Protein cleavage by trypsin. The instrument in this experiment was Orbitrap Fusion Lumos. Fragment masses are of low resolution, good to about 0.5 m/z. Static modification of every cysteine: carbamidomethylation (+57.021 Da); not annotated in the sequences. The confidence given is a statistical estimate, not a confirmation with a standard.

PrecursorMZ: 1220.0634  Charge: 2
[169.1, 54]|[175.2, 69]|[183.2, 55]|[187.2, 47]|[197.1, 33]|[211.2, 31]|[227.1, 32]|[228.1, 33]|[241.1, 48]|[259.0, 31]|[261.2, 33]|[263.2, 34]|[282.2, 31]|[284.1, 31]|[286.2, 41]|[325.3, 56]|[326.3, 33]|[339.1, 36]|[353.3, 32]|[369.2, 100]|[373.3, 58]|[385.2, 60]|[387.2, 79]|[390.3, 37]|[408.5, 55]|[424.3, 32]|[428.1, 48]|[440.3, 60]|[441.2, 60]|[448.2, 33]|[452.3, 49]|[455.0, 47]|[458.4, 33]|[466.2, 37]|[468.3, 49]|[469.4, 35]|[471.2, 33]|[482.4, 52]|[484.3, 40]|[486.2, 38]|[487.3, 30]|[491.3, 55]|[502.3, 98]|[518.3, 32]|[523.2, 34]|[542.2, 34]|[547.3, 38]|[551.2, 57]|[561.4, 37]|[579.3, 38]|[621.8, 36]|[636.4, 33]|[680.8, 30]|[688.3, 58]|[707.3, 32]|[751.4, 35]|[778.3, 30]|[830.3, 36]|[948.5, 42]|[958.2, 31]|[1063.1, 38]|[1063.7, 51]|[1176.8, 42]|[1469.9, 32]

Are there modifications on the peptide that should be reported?
No.

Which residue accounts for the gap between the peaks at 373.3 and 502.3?
For a gap of 129.0, the match is glutamate (E), with residue mass 129.0.

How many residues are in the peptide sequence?
21 residues long.

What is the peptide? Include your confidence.
EEQVCGLFNDAIDLFADEPTR
Confidence: firm
Competing matches: n/a

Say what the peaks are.
175.2 is y(1), 241.1 is b(2)-H2O, 259.0 is b(2), 369.2 is b(3)-H2O, 373.3 is y(3), 387.2 is b(3), 486.2 is b(4), 502.3 is y(4), 688.3 is y(6), 948.5 is y(8), 1176.8 is y(10)

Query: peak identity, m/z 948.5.
mz=948.5; ion=y(8); description=the last 8 residues (LFADEPTR), charge 1+